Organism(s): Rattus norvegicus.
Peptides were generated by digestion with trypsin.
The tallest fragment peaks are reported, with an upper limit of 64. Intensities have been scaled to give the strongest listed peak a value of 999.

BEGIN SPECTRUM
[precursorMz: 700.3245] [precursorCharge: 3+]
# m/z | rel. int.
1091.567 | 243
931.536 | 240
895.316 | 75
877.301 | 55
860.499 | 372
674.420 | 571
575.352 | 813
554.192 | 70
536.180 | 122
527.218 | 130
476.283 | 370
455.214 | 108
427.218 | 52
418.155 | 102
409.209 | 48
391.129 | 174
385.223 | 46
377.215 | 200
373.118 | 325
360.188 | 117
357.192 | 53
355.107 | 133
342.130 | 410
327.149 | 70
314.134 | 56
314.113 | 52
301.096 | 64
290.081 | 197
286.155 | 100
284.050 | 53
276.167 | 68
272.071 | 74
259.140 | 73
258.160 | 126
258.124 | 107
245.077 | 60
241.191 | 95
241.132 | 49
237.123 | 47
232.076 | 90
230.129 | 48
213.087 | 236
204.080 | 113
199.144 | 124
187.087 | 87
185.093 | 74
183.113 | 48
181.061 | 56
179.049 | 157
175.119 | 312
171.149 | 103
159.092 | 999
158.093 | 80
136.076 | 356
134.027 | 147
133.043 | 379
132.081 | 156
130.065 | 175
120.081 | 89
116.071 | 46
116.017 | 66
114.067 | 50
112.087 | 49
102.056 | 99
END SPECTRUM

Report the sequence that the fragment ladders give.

Precursor: m/z 700.3245; charge: 3+; neutral mass: 2097.952 Da.

y series | from C-terminus | start H2O + H+ (19.018):
y1 175.119: +156.101 = R
y2 276.167: +101.048 = T
y3 377.215: +101.048 = T
y4 476.283: +99.068 = V
y5 575.352: +99.069 = V
y6 674.420: +99.068 = V
y7 860.499: +186.079 = W
y8 931.536: +71.037 = A
y9 1091.567: +160.031 = C(+57.02)
The last y ion falls 1007.39 short of MH+, which corresponds to a gap (residues unknown)

b ladder, read from the N-terminal end, beginning with a proton (1.007):
b2 290.081: +289.074 = a gap that fits C(+57.02) + E (order open)
b3 391.129: +101.048 = T
b4 554.192: +163.063 = Y
b? 895.316: +341.124 = a gap (residues unknown)

Joining the ladders at b 895.316 and y 1091.567: 113.08 = L/I

Reading, N- to C-terminus: <289.074>TY<341.124>LC[Carbamidomethyl]AWVVVTTR (unresolved stretches are given as masses). L stands for leucine or isoleucine, which have the same mass.

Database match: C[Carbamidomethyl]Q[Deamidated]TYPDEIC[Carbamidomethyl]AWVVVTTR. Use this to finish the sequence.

- C[Carbamidomethyl]Q[Deamidated]: calculated 289.073, observed 289.074
- PDE: calculated 341.122, observed 341.124
Whole peptide: calculated 2097.950 Da, measured 2097.952.

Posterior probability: 99%
Fragment ions: y1 = 175.119; y2 = 276.167; y3 = 377.215; y4 = 476.283; y5 = 575.352; y6 = 674.420; y7 = 860.499; y8 = 931.536; y9 = 1091.567; b2 = 290.081; b3 = 391.129; b4 = 554.192; b7 = 895.316; y1-NH3 = 158.093; y2-NH3 = 259.140; y3-NH3 = 360.188; y4-NH3++ = 230.129; b2-H2O = 272.071; b3-H2O = 373.118; b4-H2O = 536.180; b7-H2O = 877.301; a1 = 133.043; internal VV-CO = 171.149; internal PD-CO = 185.093; internal VV = 199.144; internal C[Carbamidomethyl]A-CO = 204.080; internal PD = 213.087; internal C[Carbamidomethyl]A = 232.076; internal DE = 245.077; internal AW = 258.124; internal WV-CO = 258.160; internal WV = 286.155; internal PDE = 342.130; internal AWV = 357.192; internal WVV = 385.223; internal C[Carbamidomethyl]AW = 418.155; internal PDEI = 455.214; imm. E = 102.056; imm. R-NH3 = 112.087; imm. Y = 136.076; imm. W = 159.092